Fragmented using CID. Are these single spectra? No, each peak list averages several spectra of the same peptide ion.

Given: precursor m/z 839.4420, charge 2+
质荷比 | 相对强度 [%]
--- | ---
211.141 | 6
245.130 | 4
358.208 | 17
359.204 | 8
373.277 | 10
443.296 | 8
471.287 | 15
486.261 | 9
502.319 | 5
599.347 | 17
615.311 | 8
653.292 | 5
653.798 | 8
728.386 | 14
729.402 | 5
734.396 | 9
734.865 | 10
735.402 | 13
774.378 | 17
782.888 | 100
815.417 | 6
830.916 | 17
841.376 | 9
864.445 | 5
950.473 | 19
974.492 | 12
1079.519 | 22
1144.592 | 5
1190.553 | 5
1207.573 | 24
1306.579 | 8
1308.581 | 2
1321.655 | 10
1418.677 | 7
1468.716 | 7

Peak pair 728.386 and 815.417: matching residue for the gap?
The gap amounts to 87.031; the matching residue is serine (S) at residue mass 87.032.

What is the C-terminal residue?
K = lysine.

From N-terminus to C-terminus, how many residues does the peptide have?
Length: 14 residues.

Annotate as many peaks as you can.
{"373.277": "y3", "502.319": "y4", "734.396": "y6", "950.473": "y8", "1079.519": "y9", "1207.573": "y10", "782.888": "y13^2+", "211.141": "b2", "358.208": "b3", "471.287": "b4", "599.347": "b5", "728.386": "b6", "815.417": "b7", "1418.677": "b12", "1190.553": "y10-17", "774.378": "y13-17^2+", "443.296": "a4", "830.916": "prec-17^2+", "245.130": "int(PF)", "486.261": "int(PFLQ)", "615.311": "int(PFLQE)", "359.204": "b3 isotope", "729.402": "b6 isotope"}

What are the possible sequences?
IPFLQESETMELLK
Reliability: 99%

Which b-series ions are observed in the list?
b2, b3, b4, b5, b6, b7 and b12.

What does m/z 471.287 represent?
m/z 471.287 = b4; the first 4 residues (IPFL), charge 1+.

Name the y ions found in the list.
y3, y4, y6, y8, y9, y10 and y13.